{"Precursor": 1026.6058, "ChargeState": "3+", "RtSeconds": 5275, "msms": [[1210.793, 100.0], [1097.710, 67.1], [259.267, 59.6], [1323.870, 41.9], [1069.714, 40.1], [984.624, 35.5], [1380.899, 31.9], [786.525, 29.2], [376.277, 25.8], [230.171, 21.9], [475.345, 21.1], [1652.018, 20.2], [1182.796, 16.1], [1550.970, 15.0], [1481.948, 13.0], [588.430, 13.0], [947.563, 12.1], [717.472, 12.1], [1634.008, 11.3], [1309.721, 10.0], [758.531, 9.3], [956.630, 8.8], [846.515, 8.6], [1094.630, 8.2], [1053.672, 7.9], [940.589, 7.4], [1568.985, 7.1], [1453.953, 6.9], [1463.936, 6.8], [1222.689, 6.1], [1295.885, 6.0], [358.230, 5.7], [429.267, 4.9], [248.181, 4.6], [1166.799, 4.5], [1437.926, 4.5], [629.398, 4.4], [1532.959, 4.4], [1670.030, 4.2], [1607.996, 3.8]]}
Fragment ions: [(376.28, "y1+"), (475.35, "y2+"), (588.43, "y3+"), (717.47, "y4+"), (846.52, "y5+"), (947.56, "y6+"), (1094.63, "y7+"), (1222.69, "y9+"), (1309.72, "y10+"), (358.23, "b1+"), (429.27, "b2+"), (786.53, "b3+"), (984.62, "b5+"), (1097.71, "b6+"), (1210.79, "b7+"), (1323.87, "b8+"), (1380.90, "b9+"), (1481.95, "b10+"), (1568.99, "b11+"), (1670.03, "b12+"), (1463.94, "b10-H2O+"), (1550.97, "b11-H2O+"), (1652.02, "b12-H2O+"), (758.53, "a3+"), (956.63, "a5+"), (1069.71, "a6+"), (1182.80, "a7+"), (1295.89, "a8+"), (1453.95, "a10+"), (230.17, "intact tag")]
Proposed sequence: [TMT6plex]-QAK[TMT6plex]PTILIGTSTVSGAFTEEIVK[TMT6plex]
Certainty: almost certain, 99%
Modifications: a TMT 6/10/11-plex tag on the N-terminus, a TMT 6/10/11-plex tag on K3 and a TMT 6/10/11-plex tag on K23
Elemental formula: C131[13C]12H240N29[15N]3O41
Mass error: -1.2 ppm
Cleavages seen: 20 of 22
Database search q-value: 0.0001
Organism: Bacillus subtilis
Measured neutral mass: 3076.796 Da
Order not shown by the fragments: P4-T5, G15-A16

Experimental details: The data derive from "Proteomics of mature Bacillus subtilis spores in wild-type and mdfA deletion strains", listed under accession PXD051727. Species: Bacillus subtilis PY79. Conditions of this sample: strain: PY79; material: mature spores; extract: high pH reversed-phase peptide fraction; fraction: 6. Protease used: trypsin. MS instrument: Orbitrap Fusion.